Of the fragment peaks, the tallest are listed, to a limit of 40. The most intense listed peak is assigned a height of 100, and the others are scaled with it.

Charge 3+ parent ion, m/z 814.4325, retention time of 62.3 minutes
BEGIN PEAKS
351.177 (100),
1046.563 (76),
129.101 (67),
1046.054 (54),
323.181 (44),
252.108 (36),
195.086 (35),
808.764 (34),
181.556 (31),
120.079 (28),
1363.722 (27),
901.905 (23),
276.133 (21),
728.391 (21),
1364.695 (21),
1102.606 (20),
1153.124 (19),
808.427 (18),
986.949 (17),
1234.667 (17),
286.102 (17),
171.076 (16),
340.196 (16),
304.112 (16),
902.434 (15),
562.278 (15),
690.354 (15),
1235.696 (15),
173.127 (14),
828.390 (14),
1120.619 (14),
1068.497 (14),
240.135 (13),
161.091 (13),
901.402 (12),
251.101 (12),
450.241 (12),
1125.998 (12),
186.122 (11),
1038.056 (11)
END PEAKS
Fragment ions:
m/z 120.079: Imm-F
m/z 129.101: y(1)-18
m/z 186.122: internal GK
m/z 195.086: b(2)
m/z 252.108: b(3)
m/z 276.133: internal QF
m/z 323.181: a(4)
m/z 340.196: internal PGGK
m/z 351.177: b(4)
m/z 562.278: b(7)
m/z 690.354: b(8)
m/z 808.427: precursor-18^3
m/z 808.764: precursor-17^3
m/z 1046.054: y(19)^2
m/z 1046.563: y(9)-17
m/z 1102.606: y(10)-18
m/z 1120.619: y(10)
m/z 1234.667: y(11)
m/z 1363.722: y(12)
Interpretation: HGGVPGGKQFIENGSEFAQKLLK [probable]
Cleavages seen: 8 of 22; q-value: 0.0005; Protein: Extracellular glycoprotein lacritin (LACRT, Q9GZZ8); Location: 107-129; Protein's organism: Homo sapiens; Order taken from the database: H1-G2, P5-G7, Q9-I11, G14-K23

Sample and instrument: Species sampled: Homo sapiens. Recorded for this sample: material: tear fluid; extract: endogenous peptides (10 kDa filtrate). Digestion protocol: none (no protease). MS2 spectra: HCD, acquired on Orbitrap Eclipse.